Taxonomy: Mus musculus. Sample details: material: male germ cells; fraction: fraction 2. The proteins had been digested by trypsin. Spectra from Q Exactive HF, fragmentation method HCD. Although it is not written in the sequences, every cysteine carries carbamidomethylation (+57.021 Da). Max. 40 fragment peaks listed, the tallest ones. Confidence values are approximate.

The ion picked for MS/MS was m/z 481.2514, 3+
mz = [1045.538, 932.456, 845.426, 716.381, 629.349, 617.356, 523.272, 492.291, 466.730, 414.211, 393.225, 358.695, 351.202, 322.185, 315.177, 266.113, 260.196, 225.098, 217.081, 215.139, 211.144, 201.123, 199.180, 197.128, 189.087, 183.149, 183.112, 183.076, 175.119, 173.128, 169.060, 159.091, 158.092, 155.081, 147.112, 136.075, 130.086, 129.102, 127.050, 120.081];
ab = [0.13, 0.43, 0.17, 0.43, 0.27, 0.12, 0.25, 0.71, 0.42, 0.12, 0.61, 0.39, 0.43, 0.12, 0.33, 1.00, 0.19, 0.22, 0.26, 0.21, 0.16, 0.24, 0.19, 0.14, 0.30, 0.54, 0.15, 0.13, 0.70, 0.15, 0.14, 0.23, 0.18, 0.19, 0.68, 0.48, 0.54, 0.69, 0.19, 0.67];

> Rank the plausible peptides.
EGPLLSESHVAFR
P(correct): 99%

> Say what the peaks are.
imm F (120.081), internal-GP (155.081), y1-NH3 (158.092), b2-H2O (169.060), internal-LS-CO (173.128), y1 (175.119), internal-LS-H2O (183.112), internal-PL-CO (183.149), internal-SE-CO (189.087), internal-LS (201.123), internal-PL (211.144), internal-SE (217.081), internal-SH (225.098), b3-H2O (266.113), y5²⁺ (315.177), y2 (322.185), y6²⁺ (358.695), y3 (393.225), y7-H2O²⁺ (414.211), y8²⁺ (466.730), y4 (492.291), y9²⁺ (523.272), y5 (629.349), y6 (716.381), y7 (845.426), y8 (932.456), y9 (1045.538)

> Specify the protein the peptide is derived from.
Nuclear receptor subfamily 2 group C member 1 (Nr2c1, Q505F1), residues 352 to 364.

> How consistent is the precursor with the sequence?
The calculated m/z equals 481.2527; accordingly, the error equals -2.6 ppm.

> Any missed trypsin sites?
Count: 0.

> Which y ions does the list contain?
y1, y2, y3, y4, y5, y6, y7, y8 and y9.